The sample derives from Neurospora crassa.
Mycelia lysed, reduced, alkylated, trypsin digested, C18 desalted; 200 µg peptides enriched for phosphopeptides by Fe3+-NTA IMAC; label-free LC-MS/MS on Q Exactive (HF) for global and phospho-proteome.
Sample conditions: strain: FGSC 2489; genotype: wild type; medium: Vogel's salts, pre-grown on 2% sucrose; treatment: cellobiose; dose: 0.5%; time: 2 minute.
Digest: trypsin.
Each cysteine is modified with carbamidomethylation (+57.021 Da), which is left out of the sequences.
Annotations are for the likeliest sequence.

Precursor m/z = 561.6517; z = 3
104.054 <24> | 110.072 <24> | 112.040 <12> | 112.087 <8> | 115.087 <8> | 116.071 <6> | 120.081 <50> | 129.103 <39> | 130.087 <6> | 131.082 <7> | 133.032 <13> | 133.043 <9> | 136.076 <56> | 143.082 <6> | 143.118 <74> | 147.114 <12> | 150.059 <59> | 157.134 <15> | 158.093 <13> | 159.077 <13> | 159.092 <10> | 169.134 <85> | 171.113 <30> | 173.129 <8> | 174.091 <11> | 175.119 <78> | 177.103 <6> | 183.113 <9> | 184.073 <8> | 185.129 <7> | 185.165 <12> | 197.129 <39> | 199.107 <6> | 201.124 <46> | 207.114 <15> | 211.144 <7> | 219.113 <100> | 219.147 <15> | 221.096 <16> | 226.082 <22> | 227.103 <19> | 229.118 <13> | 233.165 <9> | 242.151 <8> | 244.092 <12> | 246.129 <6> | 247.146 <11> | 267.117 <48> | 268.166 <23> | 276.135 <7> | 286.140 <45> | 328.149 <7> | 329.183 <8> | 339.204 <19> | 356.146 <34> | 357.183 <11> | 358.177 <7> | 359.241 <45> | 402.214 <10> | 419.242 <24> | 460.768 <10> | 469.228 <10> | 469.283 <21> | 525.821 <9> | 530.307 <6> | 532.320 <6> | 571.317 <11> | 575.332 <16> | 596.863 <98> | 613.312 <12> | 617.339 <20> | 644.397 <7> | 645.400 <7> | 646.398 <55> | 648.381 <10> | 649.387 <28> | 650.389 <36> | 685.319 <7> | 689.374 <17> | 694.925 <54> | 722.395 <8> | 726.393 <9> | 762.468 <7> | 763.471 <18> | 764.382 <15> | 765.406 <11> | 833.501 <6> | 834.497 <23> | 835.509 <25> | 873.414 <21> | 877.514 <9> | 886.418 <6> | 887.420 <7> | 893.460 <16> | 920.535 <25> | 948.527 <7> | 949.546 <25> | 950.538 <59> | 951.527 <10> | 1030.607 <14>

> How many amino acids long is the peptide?
Residue count: 15.

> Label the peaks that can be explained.
y1 at 175.119; y3 at 359.241; y5 at 571.317; y8^2 at 469.283; y9^2 at 525.821; y11^2 at 596.863; y12^2 at 646.398; y13^2 at 694.925; y1-NH3 at 158.093; y8-NH3 at 920.535; y8-NH3^2 at 460.768; a2 at 267.117; VAA internal at 242.151; PVA internal at 268.166; PVAA internal at 339.204; immonium M at 104.054; immonium R-NH3 at 112.087; immonium Y at 136.076

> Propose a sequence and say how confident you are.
{"YMPVAALPLRPDLAR": "very strong, 99%"}

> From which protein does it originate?
Pro-apoptotic serine protease nma111 (nma111, Q7S9D2), residues 164 to 178.

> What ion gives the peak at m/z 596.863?
For m/z 596.863, the assignment is y11^2: the last 11 residues (AALPLRPDLAR), charge 2+.

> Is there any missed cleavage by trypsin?
It has none.

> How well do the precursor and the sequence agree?
The expected m/z is 561.6519, making the error -0.3 ppm.